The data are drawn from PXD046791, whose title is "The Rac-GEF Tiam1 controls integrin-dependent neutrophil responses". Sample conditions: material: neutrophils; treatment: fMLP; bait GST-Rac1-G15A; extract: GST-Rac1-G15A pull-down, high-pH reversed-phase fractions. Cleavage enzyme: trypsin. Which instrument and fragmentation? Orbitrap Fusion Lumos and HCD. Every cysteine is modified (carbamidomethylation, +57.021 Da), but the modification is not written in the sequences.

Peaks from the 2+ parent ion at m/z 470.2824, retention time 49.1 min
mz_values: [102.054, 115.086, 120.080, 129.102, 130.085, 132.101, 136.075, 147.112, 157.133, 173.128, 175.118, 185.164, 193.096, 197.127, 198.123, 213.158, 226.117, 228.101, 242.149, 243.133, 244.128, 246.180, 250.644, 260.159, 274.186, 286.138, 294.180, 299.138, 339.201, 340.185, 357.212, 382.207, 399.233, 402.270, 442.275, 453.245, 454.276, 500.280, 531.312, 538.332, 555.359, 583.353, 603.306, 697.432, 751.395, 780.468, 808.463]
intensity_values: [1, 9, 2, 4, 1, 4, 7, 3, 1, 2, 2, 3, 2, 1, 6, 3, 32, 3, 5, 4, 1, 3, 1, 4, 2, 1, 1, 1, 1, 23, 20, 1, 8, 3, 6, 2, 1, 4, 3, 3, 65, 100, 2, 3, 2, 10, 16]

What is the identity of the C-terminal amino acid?
L/I, that is, leucine or isoleucine.

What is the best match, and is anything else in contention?
RIEAIPQI
Estimated probability: 98%
Could also be: -

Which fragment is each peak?
* 132.101 = y1
* 260.159 = y2
* 357.212 = y3
* 399.233 = b3
* 583.353 = b5
* 808.463 = b7
* 242.149 = y2-H2O
* 243.133 = y2-NH3
* 339.201 = y3-H2O
* 340.185 = y3-NH3
* 382.207 = b3-NH3
* 453.245 = b4-NH3
* 555.359 = a5
* 780.468 = a7
* 198.123 = PQ-CO internal
* 226.117 = PQ internal
* 102.054 = E immonium